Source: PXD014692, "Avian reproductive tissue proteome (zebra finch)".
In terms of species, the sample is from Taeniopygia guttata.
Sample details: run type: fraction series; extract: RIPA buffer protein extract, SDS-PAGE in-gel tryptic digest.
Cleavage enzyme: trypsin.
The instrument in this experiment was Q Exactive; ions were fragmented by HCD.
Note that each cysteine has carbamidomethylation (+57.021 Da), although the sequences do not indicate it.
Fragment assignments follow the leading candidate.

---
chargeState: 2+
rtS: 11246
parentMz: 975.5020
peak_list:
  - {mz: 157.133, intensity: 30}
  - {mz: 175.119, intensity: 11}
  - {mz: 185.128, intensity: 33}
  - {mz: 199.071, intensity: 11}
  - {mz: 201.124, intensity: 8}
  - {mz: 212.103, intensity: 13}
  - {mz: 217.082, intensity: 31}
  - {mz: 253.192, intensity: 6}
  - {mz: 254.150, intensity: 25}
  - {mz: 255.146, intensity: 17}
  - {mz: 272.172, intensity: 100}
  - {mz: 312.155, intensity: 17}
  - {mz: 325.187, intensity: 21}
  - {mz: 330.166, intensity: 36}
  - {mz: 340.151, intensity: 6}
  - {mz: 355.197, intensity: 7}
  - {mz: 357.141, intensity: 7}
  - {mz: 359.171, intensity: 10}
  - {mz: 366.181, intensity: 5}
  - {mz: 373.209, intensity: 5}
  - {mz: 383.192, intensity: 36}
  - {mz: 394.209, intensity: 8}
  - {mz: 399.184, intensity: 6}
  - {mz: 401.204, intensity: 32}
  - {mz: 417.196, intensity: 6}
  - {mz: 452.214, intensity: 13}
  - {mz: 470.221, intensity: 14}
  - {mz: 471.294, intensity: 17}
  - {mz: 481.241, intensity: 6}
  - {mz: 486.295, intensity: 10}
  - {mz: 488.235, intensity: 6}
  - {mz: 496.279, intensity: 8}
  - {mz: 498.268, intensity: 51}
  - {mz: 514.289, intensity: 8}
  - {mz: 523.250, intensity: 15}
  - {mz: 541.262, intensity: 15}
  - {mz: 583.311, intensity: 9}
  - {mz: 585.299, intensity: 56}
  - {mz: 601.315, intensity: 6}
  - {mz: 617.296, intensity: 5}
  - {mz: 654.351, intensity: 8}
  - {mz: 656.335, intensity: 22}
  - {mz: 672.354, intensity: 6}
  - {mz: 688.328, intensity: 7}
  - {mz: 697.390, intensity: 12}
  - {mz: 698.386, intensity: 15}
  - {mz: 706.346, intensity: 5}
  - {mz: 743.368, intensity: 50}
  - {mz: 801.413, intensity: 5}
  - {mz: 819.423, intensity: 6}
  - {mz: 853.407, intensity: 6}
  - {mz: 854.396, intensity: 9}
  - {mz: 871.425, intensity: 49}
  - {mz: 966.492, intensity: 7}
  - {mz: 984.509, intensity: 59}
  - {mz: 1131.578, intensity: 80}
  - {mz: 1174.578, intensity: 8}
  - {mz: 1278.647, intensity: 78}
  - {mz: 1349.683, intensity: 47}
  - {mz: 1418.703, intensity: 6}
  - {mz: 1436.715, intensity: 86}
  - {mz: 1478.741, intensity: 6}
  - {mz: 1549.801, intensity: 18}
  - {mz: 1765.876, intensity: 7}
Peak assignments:
ion	m/z
a2	157.133
y1	175.119
b2	185.128
int. SE-H2O	199.071
int. LS	201.124
int. SE	217.082
b3-H2O	254.150
y2-NH3	255.146
y2	272.172
int. LSE-H2O	312.155
int. LSE	330.166
int. AFF	366.181
a4	373.209
b4-H2O	383.192
b4	401.204
int. SELS	417.196
y4-NH3	481.241
a5	486.295
b5-H2O	496.279
y4	498.268
b5	514.289
b6-H2O	583.311
y5	585.299
b6	601.315
b7-H2O	654.351
y6	656.335
b7	672.354
y7	743.368
b8-H2O	801.413
b8	819.423
y8-H2O	853.407
y8-NH3	854.396
y8	871.425
b9	966.492
y9	984.509
y10	1131.578
y11	1278.647
y12	1349.683
y13-H2O	1418.703
y13	1436.715
b15	1549.801
y16	1765.876
Likeliest peptide: ALSELSAFFLQSASPEPR
Assignment confidence: firm, 99%
Chemical formula: C88H136N22O28
Bonds covered: 15 of 17
Source protein: Inosine triphosphate pyrophosphatase (ITPA, B5FZM9)
Organism: Taeniopygia guttata